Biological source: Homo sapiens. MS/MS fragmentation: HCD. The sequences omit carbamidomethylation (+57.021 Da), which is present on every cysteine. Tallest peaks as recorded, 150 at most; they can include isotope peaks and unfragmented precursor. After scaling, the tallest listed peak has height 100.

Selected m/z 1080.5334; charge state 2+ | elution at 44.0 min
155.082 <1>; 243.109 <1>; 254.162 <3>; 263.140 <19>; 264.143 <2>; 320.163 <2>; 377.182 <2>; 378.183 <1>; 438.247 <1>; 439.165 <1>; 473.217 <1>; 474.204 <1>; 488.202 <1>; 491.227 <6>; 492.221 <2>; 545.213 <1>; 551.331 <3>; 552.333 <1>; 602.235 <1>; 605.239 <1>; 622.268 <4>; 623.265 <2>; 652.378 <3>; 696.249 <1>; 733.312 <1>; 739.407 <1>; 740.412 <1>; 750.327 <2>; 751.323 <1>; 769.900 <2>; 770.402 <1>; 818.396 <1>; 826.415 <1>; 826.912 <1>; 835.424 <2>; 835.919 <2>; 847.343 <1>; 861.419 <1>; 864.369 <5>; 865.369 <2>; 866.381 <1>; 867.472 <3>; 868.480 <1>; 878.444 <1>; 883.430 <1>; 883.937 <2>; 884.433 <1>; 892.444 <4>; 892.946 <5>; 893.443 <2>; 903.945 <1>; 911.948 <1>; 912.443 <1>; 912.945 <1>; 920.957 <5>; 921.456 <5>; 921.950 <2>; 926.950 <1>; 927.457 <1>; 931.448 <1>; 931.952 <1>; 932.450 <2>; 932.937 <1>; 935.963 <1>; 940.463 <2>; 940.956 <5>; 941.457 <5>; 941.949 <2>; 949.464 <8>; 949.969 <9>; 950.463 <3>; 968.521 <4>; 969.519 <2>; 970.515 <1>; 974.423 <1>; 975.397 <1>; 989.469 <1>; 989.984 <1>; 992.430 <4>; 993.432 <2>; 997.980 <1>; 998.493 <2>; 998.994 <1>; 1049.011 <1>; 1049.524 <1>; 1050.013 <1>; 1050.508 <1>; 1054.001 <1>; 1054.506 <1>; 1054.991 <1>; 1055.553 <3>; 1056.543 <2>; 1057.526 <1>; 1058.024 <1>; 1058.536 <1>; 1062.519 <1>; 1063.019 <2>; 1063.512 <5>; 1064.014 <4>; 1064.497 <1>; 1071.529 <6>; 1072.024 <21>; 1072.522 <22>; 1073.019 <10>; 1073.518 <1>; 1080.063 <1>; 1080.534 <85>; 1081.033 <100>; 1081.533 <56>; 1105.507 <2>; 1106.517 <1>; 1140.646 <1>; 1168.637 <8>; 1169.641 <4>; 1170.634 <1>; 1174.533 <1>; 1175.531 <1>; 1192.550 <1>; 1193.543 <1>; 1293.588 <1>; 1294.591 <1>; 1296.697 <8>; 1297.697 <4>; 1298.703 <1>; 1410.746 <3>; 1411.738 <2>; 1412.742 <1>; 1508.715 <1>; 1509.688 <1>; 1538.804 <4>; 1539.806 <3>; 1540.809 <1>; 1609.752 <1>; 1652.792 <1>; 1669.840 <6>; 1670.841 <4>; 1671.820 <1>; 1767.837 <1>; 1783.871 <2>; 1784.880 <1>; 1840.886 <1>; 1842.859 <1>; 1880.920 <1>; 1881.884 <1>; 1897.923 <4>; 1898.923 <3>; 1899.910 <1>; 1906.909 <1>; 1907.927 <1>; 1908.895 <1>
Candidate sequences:
- RPPSITSQTSLQNQMNGGPF 99%
Formula: C91H146N28O31S
Explained intensity: 91%
Protein match: Abl interactor 2 (ABI2, Q9NYB9)
Species: Homo sapiens
Residues the ladder does not order: R1-P2, P3-S4, P19-F20
Fragment ions:
263.140  y2+
320.163  y3+
377.182  y4+
491.227  y5+
622.268  y6+
750.327  y7+
864.369  y8+
992.430  y9+
1105.507  y10+
1192.550  y11+
1293.588  y12+
1906.909  y18+
254.162  b2+
438.247  b4+
551.331  b5+
652.378  b6+
739.407  b7+
867.472  b8+
968.521  b9+
1055.553  b10+
1168.637  b11+
1296.697  b12+
1410.746  b13+
1538.804  b14+
769.900  b14++
1669.840  b15+
835.424  b15++
1783.871  b16+
892.444  b16++
1840.886  b17+
920.957  b17++
1897.923  b18+
949.464  b18++
474.204  y5-NH3+
605.239  y6-NH3+
847.343  y8-NH3+
975.397  y9-NH3+
1174.533  y11-H2O+
826.415  b15-H2O++
826.912  b15-NH3++
883.937  b16-NH3++
911.948  b17-H2O++
912.443  b17-NH3++
940.463  b18-H2O++
940.956  b18-NH3++
1140.646  a11+
1071.529  parent-H2O++
1072.024  parent-NH3++
1080.534  parent++
155.082  int. GP
243.109  int. QN
264.143  y2+ M+1
378.183  y4+ M+1
552.333  b5+ M+1
740.412  b7+ M+1
770.402  b14++ M+1
835.919  b15++ M+1
865.369  y8+ M+1
868.480  b8+ M+1
884.433  b16-NH3++ M+1
892.946  b16++ M+1
893.443  b16++ M+2
912.945  b17-NH3++ M+1
921.456  b17++ M+1
921.950  b17++ M+2
941.457  b18-NH3++ M+1
949.969  b18++ M+1
950.463  b18++ M+2
969.519  b9+ M+1
970.515  b9+ M+2
993.432  y9+ M+1
1072.522  parent-NH3++ M+1
1073.019  parent-NH3++ M+2
1073.518  parent-NH3++ M+3
1081.033  parent++ M+1
1081.533  parent++ M+2
1106.517  y10+ M+1
1169.641  b11+ M+1
1175.531  y11-H2O+ M+1
1193.543  y11+ M+1
1294.591  y12+ M+1
1297.697  b12+ M+1
1298.703  b12+ M+2
1411.738  b13+ M+1
1412.742  b13+ M+2
1539.806  b14+ M+1
1540.809  b14+ M+2
1670.841  b15+ M+1
1784.880  b16+ M+1
1898.923  b18+ M+1
1907.927  y18+ M+1